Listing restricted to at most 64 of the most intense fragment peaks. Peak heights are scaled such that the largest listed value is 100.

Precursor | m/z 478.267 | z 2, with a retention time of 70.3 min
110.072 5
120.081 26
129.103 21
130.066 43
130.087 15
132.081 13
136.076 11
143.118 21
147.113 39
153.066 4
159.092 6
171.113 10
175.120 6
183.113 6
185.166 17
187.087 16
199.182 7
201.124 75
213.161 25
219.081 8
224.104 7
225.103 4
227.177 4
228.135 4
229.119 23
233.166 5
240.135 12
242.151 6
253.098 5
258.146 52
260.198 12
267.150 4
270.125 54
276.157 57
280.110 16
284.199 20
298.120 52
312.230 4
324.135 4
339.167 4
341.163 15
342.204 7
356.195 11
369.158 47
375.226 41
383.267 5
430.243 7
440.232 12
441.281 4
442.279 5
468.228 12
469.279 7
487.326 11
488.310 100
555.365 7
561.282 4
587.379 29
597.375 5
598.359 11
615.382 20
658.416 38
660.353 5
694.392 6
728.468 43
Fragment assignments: 147.113 [y1 +K], 276.157 [y2 +E], 375.226 [y3 +V], 488.310 [y4 +L], 587.379 [y5 +V], 658.416 [y6 +A], 298.120 [b2 +[-17.0265]-QW], 369.158 [b3 +A], 468.228 [b4 +V], 129.103 [y1-H2O], 130.087 [y1-NH3], 258.146 [y2-H2O], 280.110 [b2-H2O], 270.125 [a2], 341.163 [a3], 440.232 [a4], 143.118 [internal-AV-CO], 171.113 [internal-AV], 185.166 [internal-VL-CO], 201.124 [internal-VE-CO], 213.161 [internal-VL], 229.119 [internal-VE], 284.199 [internal-AVL], 312.230 [internal-VLV], 342.204 [internal-LVE], 383.267 [internal-AVLV], 159.092 [immonium W]
Peptide: [-17.0265]-QWAVLVEK, probability 0.99
Chemical formula: C46H70N10O12 | Calculated monoisotopic mass: 954.5175 Da | Explained intensity: 69% | Bond coverage: 6 of 7 | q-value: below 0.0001 | Protein match: Apolipoprotein E (APOE, Q7M2U7) | Location: 305-312 | Observed mass: 954.519 Da | Order not shown by the fragments: Q1-W2

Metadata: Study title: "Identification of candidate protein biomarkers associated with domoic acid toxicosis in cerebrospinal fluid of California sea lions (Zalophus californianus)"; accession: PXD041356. The sample under study is from Zalophus californianus. Sample conditions: material: cerebrospinal fluid; setting: stranded animals in rehabilitation, collected post-mortem. The protease used was trypsin. The instrument used was Orbitrap Fusion Lumos.